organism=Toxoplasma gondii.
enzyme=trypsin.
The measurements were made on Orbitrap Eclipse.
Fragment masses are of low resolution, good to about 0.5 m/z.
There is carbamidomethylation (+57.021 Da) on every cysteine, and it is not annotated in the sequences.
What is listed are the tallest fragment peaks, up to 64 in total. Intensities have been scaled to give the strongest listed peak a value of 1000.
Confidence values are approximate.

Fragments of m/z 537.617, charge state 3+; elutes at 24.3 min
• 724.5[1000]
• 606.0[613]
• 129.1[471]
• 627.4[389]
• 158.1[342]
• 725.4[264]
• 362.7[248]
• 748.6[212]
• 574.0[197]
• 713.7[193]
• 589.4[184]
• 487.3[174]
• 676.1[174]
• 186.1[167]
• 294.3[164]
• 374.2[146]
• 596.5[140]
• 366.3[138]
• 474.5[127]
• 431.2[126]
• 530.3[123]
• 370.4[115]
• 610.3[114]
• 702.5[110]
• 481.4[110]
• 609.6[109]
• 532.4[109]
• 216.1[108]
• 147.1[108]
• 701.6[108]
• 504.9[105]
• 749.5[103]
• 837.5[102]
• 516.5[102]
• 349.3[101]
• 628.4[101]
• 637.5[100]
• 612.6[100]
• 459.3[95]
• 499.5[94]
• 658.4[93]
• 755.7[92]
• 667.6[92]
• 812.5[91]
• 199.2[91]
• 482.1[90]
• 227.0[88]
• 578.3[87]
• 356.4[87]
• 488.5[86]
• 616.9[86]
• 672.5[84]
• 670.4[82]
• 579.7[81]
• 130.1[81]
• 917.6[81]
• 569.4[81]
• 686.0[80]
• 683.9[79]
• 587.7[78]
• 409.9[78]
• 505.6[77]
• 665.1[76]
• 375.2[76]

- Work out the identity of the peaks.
  - y1 +K, 147.1
- y2 +F, 294.3
- y4 +HV, 530.3
- y6 +PP, 724.5
- y6^2, 362.7
- y7 +L, 837.5
- y10^2 +PEM[Oxidation], 606.0
- y11^2 +K, 670.4
- y12^2 +S, 713.7
- b2 +NA, 186.1
- y1-H2O, 129.1
- a2, 158.1
- y5 or b6, 627.4
- y6 isotope, 725.4

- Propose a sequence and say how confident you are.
  #1 NASKPEM[Oxidation]LPPHVFK | 99%

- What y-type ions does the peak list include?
  y1, y2, y4, y6, y7, y10, y11 and y12.

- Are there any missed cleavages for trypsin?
  Zero missed sites.

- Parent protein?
  Myosin-B/C (O00936), residues 164 to 177.